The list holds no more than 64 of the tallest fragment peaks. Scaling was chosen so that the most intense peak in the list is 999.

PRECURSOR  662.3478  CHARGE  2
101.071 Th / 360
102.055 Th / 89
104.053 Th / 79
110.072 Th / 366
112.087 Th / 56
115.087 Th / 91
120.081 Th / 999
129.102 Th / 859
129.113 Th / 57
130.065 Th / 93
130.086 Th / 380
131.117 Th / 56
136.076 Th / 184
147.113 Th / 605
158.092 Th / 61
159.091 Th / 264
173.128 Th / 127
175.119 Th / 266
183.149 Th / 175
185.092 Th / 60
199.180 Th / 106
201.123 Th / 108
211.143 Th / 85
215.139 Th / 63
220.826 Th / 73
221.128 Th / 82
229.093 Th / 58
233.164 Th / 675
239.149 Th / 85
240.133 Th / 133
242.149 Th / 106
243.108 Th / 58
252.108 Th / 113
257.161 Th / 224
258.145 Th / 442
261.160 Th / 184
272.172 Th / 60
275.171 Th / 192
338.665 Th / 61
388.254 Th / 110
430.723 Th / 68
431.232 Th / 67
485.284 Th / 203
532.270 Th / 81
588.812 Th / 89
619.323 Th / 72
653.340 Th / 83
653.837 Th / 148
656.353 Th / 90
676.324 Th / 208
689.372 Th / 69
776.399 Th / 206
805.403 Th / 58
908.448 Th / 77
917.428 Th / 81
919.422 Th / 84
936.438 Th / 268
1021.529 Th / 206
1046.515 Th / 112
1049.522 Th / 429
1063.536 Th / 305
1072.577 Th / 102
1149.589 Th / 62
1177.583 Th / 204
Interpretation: FLSDRWMLQK, 0.99
Modified residues: none | Calculated monoisotopic mass: 1322.6805 Da | Matched intensity: 70% | Backbone bonds with an ion: 7 of 9 | Protein match: Cystathionine beta-synthase (CBS, P35520) | Position in protein: 385-394 | Protein's organism: Homo sapiens | Observed mass: 1322.681 Da | Order not fixed by the main ion series: S3-R5
Peak annotations: 101.07 (imm(Q)); 104.05 (imm(M)); 112.09 (imm(R-NH3)); 120.08 (imm(F)); 129.10 (y1-H2O); 129.11 (imm(R)); 130.09 (y1-NH3); 147.11 (y1); 159.09 (imm(W)); 173.13 (LS-CO internal); 201.12 (LS internal); 233.16 (a2); 242.15 (LQ internal); 257.16 (y2-H2O); 258.15 (y2-NH3); 261.16 (b2); 275.17 (y2); 388.25 (y3); 532.27 (y8++); 588.81 (y9++); 619.32 (b5); 653.34 (parent-H2O++); 653.84 (parent-NH3++); 805.40 (b6); 908.45 (a7); 919.42 (b7-NH3); 936.44 (b7); 1021.53 (a8); 1046.52 (y8-NH3); 1049.52 (b8); 1063.54 (y8); 1149.59 (a9); 1177.58 (b9)

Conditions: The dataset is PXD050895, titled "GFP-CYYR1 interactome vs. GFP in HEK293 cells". The origin of the sample is Homo sapiens. Conditions of this sample: strain: HEK293; material: cell lysate; extract: GFP-Trap affinity pull-down. Proteins were subjected to digestion with trypsin. Spectra were recorded on Q Exactive HF-X using HCD fragmentation.